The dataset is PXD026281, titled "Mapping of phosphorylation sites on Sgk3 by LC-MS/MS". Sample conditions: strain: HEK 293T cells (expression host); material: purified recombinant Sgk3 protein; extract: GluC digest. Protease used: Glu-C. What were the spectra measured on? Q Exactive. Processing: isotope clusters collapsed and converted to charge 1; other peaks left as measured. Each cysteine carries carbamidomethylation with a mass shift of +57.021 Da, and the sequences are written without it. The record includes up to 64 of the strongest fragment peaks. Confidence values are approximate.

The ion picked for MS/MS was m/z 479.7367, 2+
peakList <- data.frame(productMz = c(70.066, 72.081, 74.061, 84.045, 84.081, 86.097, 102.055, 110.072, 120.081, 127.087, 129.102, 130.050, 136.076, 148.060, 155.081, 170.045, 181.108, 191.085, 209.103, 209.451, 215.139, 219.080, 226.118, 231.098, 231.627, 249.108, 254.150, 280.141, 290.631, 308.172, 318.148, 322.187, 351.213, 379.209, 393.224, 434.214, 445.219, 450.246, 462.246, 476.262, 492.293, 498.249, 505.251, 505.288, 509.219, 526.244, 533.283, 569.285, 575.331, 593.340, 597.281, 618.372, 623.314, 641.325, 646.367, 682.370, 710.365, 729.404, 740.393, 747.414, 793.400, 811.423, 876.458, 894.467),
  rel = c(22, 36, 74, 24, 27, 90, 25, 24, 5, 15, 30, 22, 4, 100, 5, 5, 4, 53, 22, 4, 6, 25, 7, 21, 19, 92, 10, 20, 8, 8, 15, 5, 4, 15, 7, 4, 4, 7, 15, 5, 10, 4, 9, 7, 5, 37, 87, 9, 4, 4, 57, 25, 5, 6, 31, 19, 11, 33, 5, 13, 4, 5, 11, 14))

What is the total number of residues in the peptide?
Peptide length = 9 residues.

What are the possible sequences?
M[+15.9949]AVAHALTE
Match confidence: very high

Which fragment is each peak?
72.081 is imm. V, 74.061 is imm. T, 84.045 is imm. E-H2O, 86.097 is imm. L/I, 102.055 is imm. E, 110.072 is imm. H, 130.050 is y1-H2O, 148.060 is y1, 155.081 is b2-CH4SO, 181.108 is int(AH-CO), 191.085 is a2, 209.103 is int(AH), 215.139 is int(LT), 219.080 is b2, 231.098 is y2-H2O, 249.108 is y2, 254.150 is b3-CH4SO, 280.141 is int(AHA), 308.172 is int(VAH), 318.148 is b3, 322.187 is int(HAL), 379.209 is int(AVAH), 393.224 is int(AHAL), 462.246 is b5-CH4SO, 498.249 is a5, 526.244 is b5, 533.283 is b6-CH4SO, 569.285 is a6, 597.281 is b6, 623.314 is y6-H2O, 641.325 is y6, 646.367 is b7-CH4SO, 682.370 is a7, 710.365 is b7, 740.393 is y7, 747.414 is b8-CH4SO, 793.400 is b8-H2O

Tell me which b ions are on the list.
b2, b3, b5, b6 and b7.

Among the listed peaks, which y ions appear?
y1, y2, y6 and y7.

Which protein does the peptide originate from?
T-complex protein 1 subunit gamma (CCT3, P49368), residues 416 to 424.